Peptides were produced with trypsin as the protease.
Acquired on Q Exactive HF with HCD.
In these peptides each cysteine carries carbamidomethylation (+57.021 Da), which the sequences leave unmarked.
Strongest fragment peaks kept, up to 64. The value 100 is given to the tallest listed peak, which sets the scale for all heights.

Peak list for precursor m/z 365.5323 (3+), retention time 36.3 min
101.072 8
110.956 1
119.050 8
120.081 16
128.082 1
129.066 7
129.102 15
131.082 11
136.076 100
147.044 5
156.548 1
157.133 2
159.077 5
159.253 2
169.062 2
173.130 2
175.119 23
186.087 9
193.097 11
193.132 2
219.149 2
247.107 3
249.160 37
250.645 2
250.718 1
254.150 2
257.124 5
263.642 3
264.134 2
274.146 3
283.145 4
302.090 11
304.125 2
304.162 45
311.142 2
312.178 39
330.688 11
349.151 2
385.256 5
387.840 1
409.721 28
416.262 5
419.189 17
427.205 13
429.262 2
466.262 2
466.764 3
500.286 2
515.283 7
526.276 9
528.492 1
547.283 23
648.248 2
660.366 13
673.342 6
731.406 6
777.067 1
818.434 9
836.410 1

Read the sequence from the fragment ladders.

For the precursor at m/z 365.5323 in charge state 3+, the neutral mass is 1093.575 Da.

The y ladder begins at 19.018 (water plus a proton) and is read from the C-terminus:
y1 175.119: +156.101 = R
y2 304.162: +129.043 = E
y3 419.189: +115.027 = D
y4 547.283: +128.094 = K
y5 660.366: +113.083 = L/I
y6 731.406: +71.040 = A
y7 818.434: +87.028 = S
Gap from the last y ion to MH+: 276.15 = perhaps L/I + Y (order unknown)

What the steps support is <gap 276.15>SALKDER; they leave the rest open. Any L could be I.

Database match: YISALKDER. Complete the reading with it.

276.15 = YI (calculated 276.147)
Its calculated mass is 1093.577 Da, and the precursor gives 1093.575.

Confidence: secure, 99%
Peak assignments: int(SA-CO) (131.082); immonium Y (136.076); int(SA) (159.077); y1+ (175.119); a2+ (249.160); y4++ (274.146); y2+ (304.162); y5++ (330.688); y7++ (409.721); y3+ (419.189); y8++ (466.262); y4+ (547.283); y5+ (660.366); y6+ (731.406); y7+ (818.434)